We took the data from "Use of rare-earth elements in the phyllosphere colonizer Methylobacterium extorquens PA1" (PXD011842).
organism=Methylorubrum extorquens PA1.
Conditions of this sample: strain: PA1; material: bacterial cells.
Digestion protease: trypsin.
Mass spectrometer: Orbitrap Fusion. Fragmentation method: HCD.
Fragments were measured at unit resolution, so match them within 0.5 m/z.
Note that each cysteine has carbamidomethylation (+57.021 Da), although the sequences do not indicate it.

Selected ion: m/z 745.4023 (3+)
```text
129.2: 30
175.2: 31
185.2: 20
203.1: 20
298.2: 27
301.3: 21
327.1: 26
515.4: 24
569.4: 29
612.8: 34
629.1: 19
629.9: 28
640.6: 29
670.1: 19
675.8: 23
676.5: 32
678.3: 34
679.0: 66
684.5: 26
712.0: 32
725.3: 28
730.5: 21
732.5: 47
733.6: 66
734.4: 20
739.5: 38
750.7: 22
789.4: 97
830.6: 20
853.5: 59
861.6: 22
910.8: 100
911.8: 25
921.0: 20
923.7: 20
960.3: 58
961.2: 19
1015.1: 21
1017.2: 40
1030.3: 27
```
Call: TTLVDKLLQQSGTFRENQR
Assignment confidence: probable
Other possibilities: none in contention
Precursor error: +1.6 ppm | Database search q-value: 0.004 | Protein: Large ribosomal subunit assembly factor BipA (typA, A0A1S1P7R4) | Protein positions: 17-35
Assigned peaks:
```text
129.2: 30 ?
175.2: 31 y1
185.2: 20 b2-H2O
203.1: 20 b2
298.2: 27 b3-H2O
301.3: 21 ?
327.1: 26 ?
515.4: 24 ?
569.4: 29 ?
612.8: 34 ?
629.1: 19 ?
629.9: 28 ?
640.6: 29 y16 3+
670.1: 19 ?
675.8: 23 y11 2+
676.5: 32 ?
678.3: 34 y17 3+
679.0: 66 ?
684.5: 26 b13-H2O 2+ or y5-H2O
712.0: 32 y18 3+
725.3: 28 ?
730.5: 21 ?
732.5: 47 y12 2+
733.6: 66 ?
734.4: 20 ?
739.5: 38 parent-H2O 3+
750.7: 22 ?
789.4: 97 y13 2+
830.6: 20 ?
853.5: 59 ?
861.6: 22 ?
910.8: 100 y15 2+
911.8: 25 ?
921.0: 20 ?
923.7: 20 ?
960.3: 58 y16 2+
961.2: 19 ?
1015.1: 21 ?
1017.2: 40 ?
1030.3: 27 b18 2+
```